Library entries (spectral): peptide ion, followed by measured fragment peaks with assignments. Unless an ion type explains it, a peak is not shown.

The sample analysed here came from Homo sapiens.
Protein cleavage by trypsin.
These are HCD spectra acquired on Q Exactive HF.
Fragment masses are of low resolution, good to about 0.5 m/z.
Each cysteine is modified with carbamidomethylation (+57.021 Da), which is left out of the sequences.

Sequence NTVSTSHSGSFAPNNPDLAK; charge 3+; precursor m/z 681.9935
129.12	100	y(1)-H2O
147.07	56	y(1)
188.13	34	a(2)
218.22	20	y(2)
297.18	22	b(3)-H2O
331.21	28	y(3)
384.23	19	b(4)-H2O
429.19	19	y(4)-NH3
434.77	29	y(8)++
543.35	59	y(5)
587.25	26	y(11)++
657.39	23	y(6)
771.36	24	y(7) or y(15)++
868.45	68	y(8)
940.42	25	b(10)-H2O or b(19)-H2O++
958.47	39	b(10)
1173.59	24	y(11)
Probability: 0.99

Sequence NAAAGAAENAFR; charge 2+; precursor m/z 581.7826
158.10	44	a(2)
169.07	9	b(2)-NH3
175.12	17	y(1)
186.10	68	b(2)
229.12	6	a(3)
239.17	6	b(3)-H2O
240.08	17	b(3)-NH3
257.14	42	b(3)
305.15	6	y(2)-NH3
311.19	3	b(4)-NH3
322.21	6	y(2)
328.13	4	b(4)
368.16	5	b(5)-NH3
376.20	3	y(3)-NH3
385.17	3	b(5)
393.21	7	y(3)
507.28	22	y(4)
636.34	16	y(5)
639.28	2	b(8)-NH3
707.37	35	y(6)
778.42	20	y(7)
818.44	5	y(8)-NH3
835.44	100	y(8)
836.39	8	y(8) isotope
889.41	3	y(9)-NH3
906.45	93	y(9)
907.43	9	y(9) isotope
977.52	57	y(10)
978.57	6	y(10) isotope
Probability: 0.99